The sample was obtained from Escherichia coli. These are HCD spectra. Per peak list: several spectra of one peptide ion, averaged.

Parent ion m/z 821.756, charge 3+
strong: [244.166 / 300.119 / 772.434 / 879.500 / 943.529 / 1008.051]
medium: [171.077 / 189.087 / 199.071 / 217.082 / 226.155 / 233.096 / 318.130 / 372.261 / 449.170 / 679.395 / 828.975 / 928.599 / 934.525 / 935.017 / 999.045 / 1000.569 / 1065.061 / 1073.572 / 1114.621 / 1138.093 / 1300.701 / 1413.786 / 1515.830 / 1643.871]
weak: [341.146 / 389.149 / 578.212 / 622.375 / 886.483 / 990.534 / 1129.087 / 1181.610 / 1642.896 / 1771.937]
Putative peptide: TSEMEQTLWNSIDRLSSLKPK (0.99)
Theoretical neutral mass: 2462.2475 Da; Intensity explained: 85%; Bonds covered: 13 of 20; From protein: 5,10-methylenetetrahydrofolate reductase (metF, P0AEZ1); Location: 34-54; Order not shown by the fragments: S11-D13, R14-L18, P20-K21
Marked peaks: 244.166 -> y2, 372.261 -> y3, 928.599 -> y8, 622.375 -> y11 2+, 679.395 -> y12 2+, 772.434 -> y13 2+, 828.975 -> y14 2+, 879.500 -> y15 2+, 943.529 -> y16 2+, 1008.051 -> y17 2+, 1073.572 -> y18 2+, 1138.093 -> y19 2+, 1181.610 -> y20 2+, 189.087 -> b2, 318.130 -> b3, 449.170 -> b4, 578.212 -> b5, 226.155 -> y2-H2O, 934.525 -> y16-H2O 2+, 935.017 -> y16-NH3 2+, 999.045 -> y17-H2O 2+, 1065.061 -> y18-NH3 2+, 1129.087 -> y19-H2O 2+, 171.077 -> b2-H2O, 300.119 -> b3-H2O, 199.071 -> int(SE-H2O), 217.082 -> int(SE), 389.149 -> int(MEQ)